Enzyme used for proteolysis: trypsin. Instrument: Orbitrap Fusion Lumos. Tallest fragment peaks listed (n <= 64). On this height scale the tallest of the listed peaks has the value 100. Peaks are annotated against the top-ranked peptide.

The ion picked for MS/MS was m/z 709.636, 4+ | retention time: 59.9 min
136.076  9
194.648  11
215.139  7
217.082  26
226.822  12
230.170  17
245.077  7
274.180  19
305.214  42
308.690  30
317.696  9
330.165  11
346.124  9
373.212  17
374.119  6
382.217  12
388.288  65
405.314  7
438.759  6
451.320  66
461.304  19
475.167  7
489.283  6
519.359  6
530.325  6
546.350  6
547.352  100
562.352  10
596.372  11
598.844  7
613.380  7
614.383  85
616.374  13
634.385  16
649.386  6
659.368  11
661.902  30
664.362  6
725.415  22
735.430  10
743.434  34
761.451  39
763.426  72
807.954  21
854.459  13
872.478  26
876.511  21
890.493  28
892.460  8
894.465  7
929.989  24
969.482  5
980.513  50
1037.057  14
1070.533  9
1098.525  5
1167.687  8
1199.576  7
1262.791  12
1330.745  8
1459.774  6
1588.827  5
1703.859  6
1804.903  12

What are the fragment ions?
y1 +K[TMTpro] 451.320; y2 +Y 614.383; y3 +F 761.451; y4 +E 890.493; y5++ +K[TMTpro] 661.902; y6++ +Y 743.434; y7++ +E 807.954; y8++ +E 872.478; y9++ +D 929.989; y10++ +T 980.513; y11++ +I 1037.057; b2 +NK[TMTpro] 547.352; b2++ 274.180; b3 +S 634.385; b3++ 317.696; b4 +E 763.426; b4++ 382.217; b5 +I 876.511; b5++ 438.759; b6++ +T 489.283; y2-H2O 596.372; b2-NH3 530.325; b3-H2O 616.374; b3-H2O++ 308.690; b4-H2O++ 373.212; a2 519.359; a4 735.430; int(IT) 215.139; int(SE) 217.082; int(DE) 245.077; int(SEI) 330.165; int(TDE) 346.124; int(DEE) 374.119; int(TDEE) 475.167; int(K[TMTpro]E) 562.352; int(K[TMTpro]SE) 649.386; int(EYK[TMTpro]) 725.415; int(EEYK[TMTpro]) 854.459; immonium Y 136.076; tag ion 305.214

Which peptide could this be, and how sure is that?
NK[TMTpro]SEITDEEYK[TMTpro]EFYK[TMTpro] - 0.99

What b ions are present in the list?
b2, b3, b4, b5 and b6.

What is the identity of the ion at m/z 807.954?
The ion at m/z 807.954 is y7++, corresponding to the last 7 residues (EYKEFYK), charge 2+.